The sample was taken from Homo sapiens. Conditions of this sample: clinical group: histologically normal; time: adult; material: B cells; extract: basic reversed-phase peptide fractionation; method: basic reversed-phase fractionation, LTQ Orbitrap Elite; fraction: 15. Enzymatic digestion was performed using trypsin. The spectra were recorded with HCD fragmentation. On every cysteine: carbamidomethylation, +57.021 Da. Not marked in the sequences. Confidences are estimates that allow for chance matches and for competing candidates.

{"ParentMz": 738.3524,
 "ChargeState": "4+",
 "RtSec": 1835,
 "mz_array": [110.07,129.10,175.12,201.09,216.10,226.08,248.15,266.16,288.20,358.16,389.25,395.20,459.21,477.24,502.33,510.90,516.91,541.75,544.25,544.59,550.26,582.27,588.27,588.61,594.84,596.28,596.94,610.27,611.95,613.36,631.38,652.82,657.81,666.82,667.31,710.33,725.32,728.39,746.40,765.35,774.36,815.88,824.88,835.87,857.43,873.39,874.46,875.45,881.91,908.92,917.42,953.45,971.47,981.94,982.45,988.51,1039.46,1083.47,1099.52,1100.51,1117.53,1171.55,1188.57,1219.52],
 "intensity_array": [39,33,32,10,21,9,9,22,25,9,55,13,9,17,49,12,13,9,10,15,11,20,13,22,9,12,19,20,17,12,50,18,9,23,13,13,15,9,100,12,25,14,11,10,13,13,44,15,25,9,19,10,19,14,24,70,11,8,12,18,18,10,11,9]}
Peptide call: HKESQDKNDHISQTNAENQDELTLR [99%]
PTMs: none
Formula: C119H192N40O48
Calculated mass: 2949.3813 Da
Protein: WD repeat- and FYVE domain-containing protein 4 (WDFY4, Q6ZS81)
Residues: 2315-2339
Protein's organism: Homo sapiens
Measured neutral mass: 2949.380 Da
Order not fixed by the main ion series: H1-K2, S4-D6, K7-D9
Labelled peaks: 175.12 = y1 | 288.20 = y2 | 389.25 = y3 | 502.33 = y4 | 631.38 = y5 | 746.40 = y6 | 874.46 = y7 | 988.51 = y8 | 1117.53 = y9 | 1188.57 = y10 | 266.16 = b2 | 395.20 = b3 | 725.32 = b6 | 541.75 = b9(2+) | 1219.52 = b10 | 610.27 = b10(2+) | 666.82 = b11(2+) | 710.33 = b12(2+) | 774.36 = b13(2+) | 824.88 = b14(2+) | 550.26 = b14(3+) | 881.91 = b15(2+) | 588.27 = b15(3+) | 917.42 = b16(2+) | 611.95 = b16(3+) | 981.94 = b17(2+) | 613.36 = y5-H2O | 728.39 = y6-H2O | 857.43 = y7-NH3 | 971.47 = y8-NH3 | 1099.52 = y9-H2O | 1100.51 = y9-NH3 | 1171.55 = y10-NH3 | 248.15 = b2-H2O | 657.81 = b11-H2O(2+) | 765.35 = b13-H2O(2+) | 815.88 = b14-H2O(2+) | 873.39 = b15-NH3(2+) | 908.92 = b16-NH3(2+) | 201.09 = int. AE | 216.10 = int. SQ | 358.16 = int. DEL | 110.07 = immonium H | 588.61 = b15(3+)+i | 982.45 = b17(2+)+i